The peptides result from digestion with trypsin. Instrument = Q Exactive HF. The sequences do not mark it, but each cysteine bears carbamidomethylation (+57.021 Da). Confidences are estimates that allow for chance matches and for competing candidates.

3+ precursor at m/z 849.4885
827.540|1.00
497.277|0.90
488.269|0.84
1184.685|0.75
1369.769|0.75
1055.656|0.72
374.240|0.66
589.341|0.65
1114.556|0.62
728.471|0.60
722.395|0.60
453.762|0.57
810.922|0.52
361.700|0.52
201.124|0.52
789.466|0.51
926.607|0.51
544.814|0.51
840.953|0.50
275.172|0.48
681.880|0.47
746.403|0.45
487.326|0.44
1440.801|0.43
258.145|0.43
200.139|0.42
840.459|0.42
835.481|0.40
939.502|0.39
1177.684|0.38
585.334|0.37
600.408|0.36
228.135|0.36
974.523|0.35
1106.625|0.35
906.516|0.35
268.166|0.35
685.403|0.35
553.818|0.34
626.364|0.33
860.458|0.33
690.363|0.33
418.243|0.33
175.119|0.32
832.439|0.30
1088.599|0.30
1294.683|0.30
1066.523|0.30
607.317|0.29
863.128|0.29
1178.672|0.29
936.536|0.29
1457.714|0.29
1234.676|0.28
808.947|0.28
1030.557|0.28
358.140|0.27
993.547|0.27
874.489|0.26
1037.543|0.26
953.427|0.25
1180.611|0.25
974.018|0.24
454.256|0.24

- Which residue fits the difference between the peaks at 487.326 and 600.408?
  Subtraction gives 113.082, which matches the residue mass of leucine or isoleucine (L/I) (113.084).

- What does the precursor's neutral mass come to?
  The value is 2545.444 Da, the product of (m/z − 1.00728) and 3.

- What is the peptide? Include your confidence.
  1. KGNTALHIASLAGQEEVVQLLVQK [probable, 90%]

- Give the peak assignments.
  {"y2 +QK": 275.172, "y3 +V": 374.240, "y4 +L": 487.326, "y5 +L": 600.408, "y6 +Q": 728.471, "y7 +V": 827.540, "y8 +V": 926.607, "y9 +E": 1055.656, "y10 +E": 1184.685, "y12 +GQ": 1369.769, "y13 +A": 1440.801, "b6": 585.334, "b7 +H": 722.395, "b7 2+": 361.700, "b8 +I": 835.481, "b8 2+": 418.243, "b9 +A": 906.516, "b9 2+": 453.762, "b10 +S": 993.547, "b10 2+": 497.277, "b11 +L": 1106.625, "b11 2+": 553.818, "b12 +A": 1177.684, "b12 2+": 589.341, "b13 +G": 1234.676, "b14 2+ +Q": 681.880, "b15 2+ +E": 746.403, "b16 2+ +E": 810.922, "b17 2+ +V": 860.458, "b19 2+ +VQ": 974.018, "b20 2+ +L": 1030.557, "y2-NH3": 258.145, "b10-H2O 2+": 488.269, "b11-H2O 2+": 544.814, "internal VQ-CO": 200.139, "internal SL": 201.124, "internal VQ": 228.135, "b19 2+ isotope": 974.523}

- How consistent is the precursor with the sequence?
  The theoretical m/z is 849.4815, which gives an error of +8.2 ppm.